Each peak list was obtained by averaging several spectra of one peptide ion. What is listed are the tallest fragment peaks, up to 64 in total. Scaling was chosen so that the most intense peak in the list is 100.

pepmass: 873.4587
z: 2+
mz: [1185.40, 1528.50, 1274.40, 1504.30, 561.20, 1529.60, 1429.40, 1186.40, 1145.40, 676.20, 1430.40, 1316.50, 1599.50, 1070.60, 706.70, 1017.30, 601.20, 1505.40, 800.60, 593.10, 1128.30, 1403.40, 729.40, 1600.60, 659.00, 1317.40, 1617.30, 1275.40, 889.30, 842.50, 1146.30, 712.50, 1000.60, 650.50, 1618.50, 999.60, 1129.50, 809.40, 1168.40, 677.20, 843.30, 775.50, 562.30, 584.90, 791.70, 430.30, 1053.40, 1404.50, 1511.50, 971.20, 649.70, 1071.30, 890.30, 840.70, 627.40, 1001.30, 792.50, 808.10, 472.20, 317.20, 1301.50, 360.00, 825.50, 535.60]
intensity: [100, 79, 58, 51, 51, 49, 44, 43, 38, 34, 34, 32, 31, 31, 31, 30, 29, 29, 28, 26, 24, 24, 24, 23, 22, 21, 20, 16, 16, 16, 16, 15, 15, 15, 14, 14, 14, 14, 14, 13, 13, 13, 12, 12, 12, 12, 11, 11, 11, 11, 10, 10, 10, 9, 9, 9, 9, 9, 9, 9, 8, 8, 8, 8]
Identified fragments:
317.20 → y3+ +VAK
430.30 → y4+ +L
561.20 → y5+ +M
676.20 → y6+ +D
775.50 → y7+ +V
889.30 → y8+ +N
1017.30 → y9+ +Q
1145.40 → y10+ +Q
1274.40 → y11+ +E
1403.40 → y12+ +E
1504.30 → y13+ +T
809.40 → y14++ +L
472.20 → b4+
601.20 → b5+ +E
729.40 → b6+ +Q
971.20 → b8+ +QN
1070.60 → b9+ +V
535.60 → b9++
1185.40 → b10+ +D
1316.50 → b11+ +M
1429.40 → b12+ +L
1528.50 → b13+ +V
1599.50 → b14+ +A
1128.30 → y10-NH3+
1053.40 → b9-NH3+
1168.40 → b10-NH3+
1511.50 → b13-NH3+
562.30 → y5+ M+1
677.20 → y6+ M+1
890.30 → y8+ M+1
1129.50 → y10-NH3+ M+1
1146.30 → y10+ M+1
1186.40 → b10+ M+1
1275.40 → y11+ M+1
1317.40 → b11+ M+1
1404.50 → y12+ M+1
1430.40 → b12+ M+1
1505.40 → y13+ M+1
1529.60 → b13+ M+1
1600.60 → b14+ M+1
Best candidate: KLTEEQQNVDMLVAK
Probability correct: 99%
Modified residues: none | Chemical formula: C74H128N20O26S | Calculated monoisotopic mass: 1744.9029 Da | Matched intensity: 76% | Cleavages seen: 14 of 14 | Protein match: Switch-activating protein 1 (sap1, P40847) | Residues: 152-166 | Order not fixed by the main ion series: none

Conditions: Organism(s): Schizosaccharomyces pombe. Which fragmentation method? CID. Fragment m/z values are accurate only to about 0.5.